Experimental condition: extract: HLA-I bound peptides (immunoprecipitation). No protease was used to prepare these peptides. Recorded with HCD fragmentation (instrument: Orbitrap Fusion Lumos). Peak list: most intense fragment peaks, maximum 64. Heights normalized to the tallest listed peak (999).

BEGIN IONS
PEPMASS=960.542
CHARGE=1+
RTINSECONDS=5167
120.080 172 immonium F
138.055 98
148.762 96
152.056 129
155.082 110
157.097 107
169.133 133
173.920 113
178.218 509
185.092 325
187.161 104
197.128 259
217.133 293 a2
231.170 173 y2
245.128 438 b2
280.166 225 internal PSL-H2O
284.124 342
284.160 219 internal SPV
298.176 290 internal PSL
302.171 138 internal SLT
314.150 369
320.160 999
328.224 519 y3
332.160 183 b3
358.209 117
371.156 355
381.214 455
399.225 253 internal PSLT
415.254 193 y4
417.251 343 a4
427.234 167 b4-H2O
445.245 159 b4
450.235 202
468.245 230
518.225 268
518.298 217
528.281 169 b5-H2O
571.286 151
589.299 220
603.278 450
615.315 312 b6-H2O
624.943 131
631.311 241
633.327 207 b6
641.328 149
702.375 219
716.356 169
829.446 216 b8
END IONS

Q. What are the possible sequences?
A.
#1 FPSLTSPVL: very high

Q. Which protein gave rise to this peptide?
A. NHS-like protein 2 (NHSL2, Q5HYW2), residues 337 to 345.

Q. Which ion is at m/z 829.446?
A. m/z 829.446: b8, the first 8 residues (FPSLTSPV), charge 1+.